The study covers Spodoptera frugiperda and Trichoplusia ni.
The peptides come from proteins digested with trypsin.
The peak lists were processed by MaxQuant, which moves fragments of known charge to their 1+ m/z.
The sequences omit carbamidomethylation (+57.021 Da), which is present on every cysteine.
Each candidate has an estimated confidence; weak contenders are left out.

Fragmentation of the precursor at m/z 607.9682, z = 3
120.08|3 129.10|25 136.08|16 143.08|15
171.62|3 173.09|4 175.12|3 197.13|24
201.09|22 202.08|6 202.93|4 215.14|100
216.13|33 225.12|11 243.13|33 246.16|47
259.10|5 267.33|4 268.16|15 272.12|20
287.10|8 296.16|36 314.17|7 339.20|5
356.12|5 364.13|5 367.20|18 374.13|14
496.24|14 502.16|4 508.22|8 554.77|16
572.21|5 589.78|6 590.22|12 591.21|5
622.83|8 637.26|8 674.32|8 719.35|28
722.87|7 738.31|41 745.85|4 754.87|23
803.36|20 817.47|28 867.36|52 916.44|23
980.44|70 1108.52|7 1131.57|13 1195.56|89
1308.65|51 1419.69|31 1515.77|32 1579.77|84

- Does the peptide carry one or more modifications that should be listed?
  Yes, it is modified: oxidation on M13.

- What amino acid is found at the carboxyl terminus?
  Residue: arginine (R).

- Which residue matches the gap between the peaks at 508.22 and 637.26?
  That is a gap of 129.04, so it matches glutamate (E) (residue mass 129.04).

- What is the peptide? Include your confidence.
  ELAAEISKLETEM[Oxidation]DAR
How sure: very strong

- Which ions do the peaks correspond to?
    143.08 int(AA)
  173.09 int(AE-28)
  175.12 y1
  201.09 int(AE)
  215.14 a2
  216.13 int(SK)
  225.12 b2-18
  243.13 b2
  246.16 y2
  272.12 int(AAE)
  296.16 b3-18
  314.17 b3
  367.20 b4-18
  496.24 b5-18
  508.22 y4
  554.77 y9^2+
  637.26 y5
  674.32 y6-64
  719.35 y12^2+
  722.87 y13-64^2+
  738.31 y6
  754.87 y13^2+
  803.36 y7-64
  867.36 y7
  916.44 y8-64
  980.44 y8
  1131.57 y10-64
  1195.56 y10
  1308.65 y11
  1419.69 y12-18
  1515.77 y14-64
  1579.77 y14